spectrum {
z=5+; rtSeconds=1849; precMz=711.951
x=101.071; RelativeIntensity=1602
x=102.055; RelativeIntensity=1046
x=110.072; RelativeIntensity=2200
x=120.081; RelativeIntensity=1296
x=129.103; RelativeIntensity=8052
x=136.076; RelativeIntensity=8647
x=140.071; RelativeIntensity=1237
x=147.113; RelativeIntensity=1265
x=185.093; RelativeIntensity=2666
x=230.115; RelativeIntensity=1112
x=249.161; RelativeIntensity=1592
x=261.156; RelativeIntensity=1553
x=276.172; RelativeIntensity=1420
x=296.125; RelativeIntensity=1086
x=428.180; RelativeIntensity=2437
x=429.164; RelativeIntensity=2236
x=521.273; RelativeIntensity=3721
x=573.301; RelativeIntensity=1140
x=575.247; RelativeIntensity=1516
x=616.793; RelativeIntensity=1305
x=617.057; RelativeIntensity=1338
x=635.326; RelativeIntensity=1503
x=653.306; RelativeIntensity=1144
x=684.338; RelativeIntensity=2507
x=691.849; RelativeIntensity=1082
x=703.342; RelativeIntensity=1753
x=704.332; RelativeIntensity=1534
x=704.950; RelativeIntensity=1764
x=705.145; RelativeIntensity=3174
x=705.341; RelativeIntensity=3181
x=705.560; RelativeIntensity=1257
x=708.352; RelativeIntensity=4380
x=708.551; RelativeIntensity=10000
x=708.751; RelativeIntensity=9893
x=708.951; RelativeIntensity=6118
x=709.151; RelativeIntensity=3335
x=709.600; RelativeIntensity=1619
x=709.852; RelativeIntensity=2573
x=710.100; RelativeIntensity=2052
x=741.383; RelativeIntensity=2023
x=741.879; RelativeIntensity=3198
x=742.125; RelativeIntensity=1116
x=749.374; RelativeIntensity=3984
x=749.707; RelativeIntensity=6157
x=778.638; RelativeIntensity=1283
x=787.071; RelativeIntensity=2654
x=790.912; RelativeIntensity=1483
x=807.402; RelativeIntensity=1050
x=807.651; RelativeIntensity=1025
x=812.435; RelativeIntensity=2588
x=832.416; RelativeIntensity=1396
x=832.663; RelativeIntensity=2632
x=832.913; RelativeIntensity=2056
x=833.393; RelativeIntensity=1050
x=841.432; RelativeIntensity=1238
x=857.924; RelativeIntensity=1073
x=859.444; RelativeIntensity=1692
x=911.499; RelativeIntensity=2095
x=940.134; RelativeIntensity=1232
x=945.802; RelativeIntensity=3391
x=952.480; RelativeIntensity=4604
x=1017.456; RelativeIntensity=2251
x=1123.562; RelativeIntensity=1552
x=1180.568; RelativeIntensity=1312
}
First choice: QTTDFKPSEYLDNIGEHVVGHNYVKYPYNK
Probability correct: 99%
Mods: none
Backbone bonds with an ion: 16 of 29
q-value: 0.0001
Species: Methanococcus maripaludis
Neutral mass: 3554.719 Da
Fragment ions: [(101.071, "a1"), (102.055, "Imm-E"), (110.072, "Imm-H"), (120.081, "Imm-F"), (129.103, "y1-H2O"), (136.076, "Imm-Y"), (147.113, "y1"), (185.093, "int PS"), (230.115, "b2"), (261.156, "y2"), (276.172, "int FK"), (428.180, "b4-H2O"), (429.164, "b4-NH3"), (521.273, "y4"), (573.301, "y14+++"), (575.247, "b5-H2O"), (635.326, "y16+++"), (684.338, "y5"), (691.849, "y11++"), (703.342, "b6-H2O"), (704.332, "b6-NH3"), (708.352, "parent-H2O^5"), (708.551, "parent-NH3^5"), (708.751, "parent-NH3^5 iso1"), (708.951, "parent-NH3^5 iso2"), (709.151, "parent-NH3^5 iso3"), (741.383, "y12++"), (741.879, "y12++ iso1"), (749.374, "y19+++"), (749.707, "y19+++ iso1"), (787.071, "y20+++"), (790.912, "y13++"), (812.435, "y6"), (841.432, "y21+++"), (859.444, "y14++"), (911.499, "y7"), (945.802, "y24+++"), (952.480, "y16++"), (1017.456, "b9-NH3"), (1123.562, "y19++")]

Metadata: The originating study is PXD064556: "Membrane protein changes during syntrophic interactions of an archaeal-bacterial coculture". The study's record names Nitratidesulfovibrio vulgaris str. Hildenborough and Methanococcus maripaludis S2. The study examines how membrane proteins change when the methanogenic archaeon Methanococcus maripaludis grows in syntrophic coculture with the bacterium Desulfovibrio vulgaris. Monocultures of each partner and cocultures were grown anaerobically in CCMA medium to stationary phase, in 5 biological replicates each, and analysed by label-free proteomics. Experimental condition: treatment: monoculture; material: whole cells; medium: CCMA medium, anaerobic, 37 °C; time: stationary phase. The proteins underwent trypsin digestion. Recorded with HCD fragmentation (instrument: Orbitrap Exploris 480).